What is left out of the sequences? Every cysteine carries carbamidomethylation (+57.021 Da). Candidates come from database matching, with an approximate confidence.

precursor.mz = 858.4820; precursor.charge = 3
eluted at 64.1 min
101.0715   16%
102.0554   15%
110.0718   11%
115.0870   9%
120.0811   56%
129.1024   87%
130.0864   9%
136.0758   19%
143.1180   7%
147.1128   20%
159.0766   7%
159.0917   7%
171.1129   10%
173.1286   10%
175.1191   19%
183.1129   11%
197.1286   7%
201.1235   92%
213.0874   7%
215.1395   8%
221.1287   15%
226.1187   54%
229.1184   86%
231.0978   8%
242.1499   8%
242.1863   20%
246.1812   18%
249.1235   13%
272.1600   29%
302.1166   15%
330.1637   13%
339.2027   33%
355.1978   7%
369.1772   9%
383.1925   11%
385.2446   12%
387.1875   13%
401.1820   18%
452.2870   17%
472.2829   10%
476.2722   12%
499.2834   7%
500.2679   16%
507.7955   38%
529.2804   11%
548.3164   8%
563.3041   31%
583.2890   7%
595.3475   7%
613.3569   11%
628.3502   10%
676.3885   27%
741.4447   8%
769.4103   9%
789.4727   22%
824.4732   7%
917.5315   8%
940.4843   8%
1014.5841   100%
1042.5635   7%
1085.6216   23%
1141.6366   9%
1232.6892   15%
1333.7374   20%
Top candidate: VETGILKPGM(ox)VVTFAPQILSTEVK
Estimated probability: 98%
Modifications: oxidation on M10 | Monoisotopic mass: 2572.4186 Da | Precursor error: +2.2 ppm | Intensity explained: 83% | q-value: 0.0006 | Observed mass: 2572.424 Da | Residues the ladder does not order: V1-E2, P8-M10, T21-E22
Annotation: {"Imm-Q": 101.0715, "Imm-E": 102.0554, "Imm-F": 120.0811, "y1-18": 129.1024, "y1-17": 130.0864, "int. GI-28": 143.1180, "y1": 147.1128, "int. TG": 159.0766, "int. GI": 171.1129, "a2": 201.1235, "int. ET-18": 213.0874, "int. TF-28": 221.1287, "int. PQ": 226.1187, "b2": 229.1184, "int. ET": 231.0978, "int. QI": 242.1499, "int. LK": 242.1863, "y2": 246.1812, "int. TF": 249.1235, "int. TGI": 272.1600, "int. PGM(ox)": 302.1166, "b3": 330.1637, "int. PQI": 339.2027, "b4-18": 369.1772, "int. TGIL": 385.2446, "b4": 387.1875, "int. PQIL": 452.2870, "y4": 476.2722, "y9-17^2+": 499.2834, "b5": 500.2679, "y9^2+": 507.7955, "y5": 563.3041, "b6-18": 595.3475, "b6": 613.3569, "y6": 676.3885, "b7": 741.4447, "y7": 789.4727, "y8": 917.5315, "y9": 1014.5841, "b10": 1042.5635, "y10": 1085.6216, "b11": 1141.6366, "y11": 1232.6892, "y12": 1333.7374}

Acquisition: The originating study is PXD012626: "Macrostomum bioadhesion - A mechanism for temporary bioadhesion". Species: Macrostomum lignano. Sample details: strain: DV1. Protein cleavage by trypsin. Fragmentation was carried out by HCD, with Q Exactive as the instrument.